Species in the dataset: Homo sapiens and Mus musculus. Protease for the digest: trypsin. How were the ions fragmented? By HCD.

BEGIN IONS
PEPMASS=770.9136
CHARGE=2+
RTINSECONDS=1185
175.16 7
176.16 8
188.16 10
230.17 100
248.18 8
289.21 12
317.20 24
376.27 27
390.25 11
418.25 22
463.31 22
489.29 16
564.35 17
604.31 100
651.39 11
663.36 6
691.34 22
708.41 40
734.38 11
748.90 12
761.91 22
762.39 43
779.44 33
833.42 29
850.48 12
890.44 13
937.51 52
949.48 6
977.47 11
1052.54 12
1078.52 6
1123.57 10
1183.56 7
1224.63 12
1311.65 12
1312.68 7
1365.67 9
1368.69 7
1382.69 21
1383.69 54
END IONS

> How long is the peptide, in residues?
12 residues long.

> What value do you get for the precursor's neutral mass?
A neutral mass of 1539.813 Da follows from (m/z − 1.00728) × 2.

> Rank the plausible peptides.
#1 [TMT6plex]-STADSAAGSTSK[TMT6plex] (99%)

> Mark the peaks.
230.17 (tag ion); 289.21 (a1); 317.20 (b1); 376.27 (y1); 390.25 (a2); 418.25 (b2); 463.31 (y2); 489.29 (b3); 564.35 (y3); 604.31 (b4); 651.39 (y4); 691.34 (b5); 708.41 (y5); 761.91 (parent-H2O^2); 779.44 (y6); 833.42 (b7); 850.48 (y7); 890.44 (b8); 937.51 (y8); 949.48 (a9); 977.47 (b9); 1052.54 (y9); 1078.52 (b10); 1123.57 (y10); 1224.63 (y11)

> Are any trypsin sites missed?
Missed cleavages: none.